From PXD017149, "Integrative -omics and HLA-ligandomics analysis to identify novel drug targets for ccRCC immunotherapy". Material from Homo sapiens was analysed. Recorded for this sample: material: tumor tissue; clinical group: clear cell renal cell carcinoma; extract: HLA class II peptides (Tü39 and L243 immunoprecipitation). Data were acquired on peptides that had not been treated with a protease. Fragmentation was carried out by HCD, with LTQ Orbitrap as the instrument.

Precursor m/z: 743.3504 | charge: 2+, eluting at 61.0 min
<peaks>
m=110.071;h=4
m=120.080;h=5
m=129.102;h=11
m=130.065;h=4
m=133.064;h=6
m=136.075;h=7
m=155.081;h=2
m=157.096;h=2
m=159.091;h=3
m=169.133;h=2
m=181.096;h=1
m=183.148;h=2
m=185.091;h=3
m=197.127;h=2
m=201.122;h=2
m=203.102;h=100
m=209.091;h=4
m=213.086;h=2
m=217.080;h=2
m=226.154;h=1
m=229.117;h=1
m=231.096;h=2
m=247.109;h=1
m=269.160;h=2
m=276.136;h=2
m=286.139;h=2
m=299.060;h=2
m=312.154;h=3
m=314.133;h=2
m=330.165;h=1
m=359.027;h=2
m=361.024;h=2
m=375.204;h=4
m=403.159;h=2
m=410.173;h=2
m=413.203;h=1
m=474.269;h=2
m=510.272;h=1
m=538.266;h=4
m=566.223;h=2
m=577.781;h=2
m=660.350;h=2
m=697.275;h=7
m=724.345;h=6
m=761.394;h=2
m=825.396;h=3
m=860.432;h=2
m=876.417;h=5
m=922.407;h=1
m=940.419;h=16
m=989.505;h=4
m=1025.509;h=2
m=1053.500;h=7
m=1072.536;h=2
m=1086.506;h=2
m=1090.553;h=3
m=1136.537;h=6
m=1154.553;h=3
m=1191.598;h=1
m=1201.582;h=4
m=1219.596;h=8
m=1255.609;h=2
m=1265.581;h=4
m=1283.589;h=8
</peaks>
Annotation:
203.102: y2
276.136: b2
375.204: b3
538.266: b4
724.345: b5
825.396: b6
413.203: b6^2
940.419: b7
1053.500: b8
1154.553: b9
577.781: b9^2
1283.589: b10
185.091: y2-H2O
314.133: y3-H2O
474.269: b4-CH4SO
660.350: b5-CH4SO
761.394: b6-CH4SO
876.417: b7-CH4SO
922.407: b7-H2O
989.505: b8-CH4SO
1090.553: b9-CH4SO
1136.537: b9-H2O
1219.596: b10-CH4SO
1265.581: b10-H2O
510.272: a4
1025.509: a8
201.122: int DI-CO
213.086: int TE-H2O
217.080: int TD
229.117: int DI
231.096: int TE
247.109: int M[+15.9949]V
312.154: int TDI-H2O
330.165: int TDI
403.159: int WTD
410.173: int M[+15.9949]VY
566.223: int YWTD
136.075: Imm-Y
159.091: Imm-W
Sequence: KM[+15.9949]VYWTDITEPS
Chance of being right: 0.99
Modifications: oxidation on M2
Formula: C67H100N14O22S
Precursor error: +0.3 ppm
Share of listed intensity explained: 75%
Bond coverage: 9 of 11
Protein match: Nidogen-1 (NID1, P14543)
Protein positions: 990-1001
Organism: Homo sapiens